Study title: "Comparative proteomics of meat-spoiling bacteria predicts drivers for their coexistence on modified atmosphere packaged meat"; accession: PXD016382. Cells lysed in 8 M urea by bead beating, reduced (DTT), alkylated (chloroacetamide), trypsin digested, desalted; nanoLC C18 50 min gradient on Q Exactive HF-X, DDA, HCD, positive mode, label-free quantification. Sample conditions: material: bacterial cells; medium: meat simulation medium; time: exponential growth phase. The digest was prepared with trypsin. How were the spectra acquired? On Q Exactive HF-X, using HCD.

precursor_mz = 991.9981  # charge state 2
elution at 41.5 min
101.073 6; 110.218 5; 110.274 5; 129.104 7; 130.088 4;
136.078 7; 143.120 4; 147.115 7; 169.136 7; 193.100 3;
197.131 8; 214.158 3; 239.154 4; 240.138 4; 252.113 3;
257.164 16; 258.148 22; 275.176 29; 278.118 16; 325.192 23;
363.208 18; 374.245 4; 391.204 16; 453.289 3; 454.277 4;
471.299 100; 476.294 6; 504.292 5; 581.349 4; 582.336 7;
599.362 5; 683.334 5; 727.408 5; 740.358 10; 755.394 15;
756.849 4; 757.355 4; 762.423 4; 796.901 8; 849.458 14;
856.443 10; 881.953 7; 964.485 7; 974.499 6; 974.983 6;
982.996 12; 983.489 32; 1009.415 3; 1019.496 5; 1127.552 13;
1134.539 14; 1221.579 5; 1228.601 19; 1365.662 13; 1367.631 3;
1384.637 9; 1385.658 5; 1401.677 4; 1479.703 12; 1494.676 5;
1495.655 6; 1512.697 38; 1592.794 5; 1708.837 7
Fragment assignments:
- 471.299: y4
- 1512.697: b13
- 983.489: parent-NH3++
- 275.176: y2
- 325.192: int QPV
- 258.148: y2-NH3
- 1228.601: y10
- 363.208: a4
- 278.118: b3
- 391.204: b4
- 257.164: y2-H2O
- 755.394: b7
- 849.458: y7
- 1134.539: b10
- 1365.662: y11
- 1127.552: y9
- 1479.703: y12
- 982.996: parent-H2O++
- 740.358: y12++
- 856.443: b8
- 1384.637: b12
- 796.901: y13++
- 197.131: int PV
- 169.136: int PV-CO
- 964.485: y8
- 136.078: imm. Y
- 881.953: y15++
- 582.336: y5-NH3
- 147.115: y1
- 129.104: y1-H2O
- 476.294: a5
- 101.073: imm. Q
- 683.334: y11++
- 504.292: b5
- 1592.794: y13
- 599.362: y5
- 1221.579: b11
- 1494.676: b13-H2O
- 374.245: y3
- 757.355: b13++ isotope
- 454.277: y4-NH3
- 130.088: y1-NH3
- 762.423: y6
- 756.849: b13++
- 453.289: y4-H2O
- 193.100: a2
- 252.113: int NH
Possible sequences:
1. GYGIINHTYDSYQPVQK (prob. 99%)
Modified residues: none
Molecular formula: C90H131N23O28
Calculated monoisotopic mass: 1981.9534 Da
Precursor mass error: +14.2 ppm
From protein: Large ribosomal subunit assembly factor BipA (typA, A0A1D2L7H3)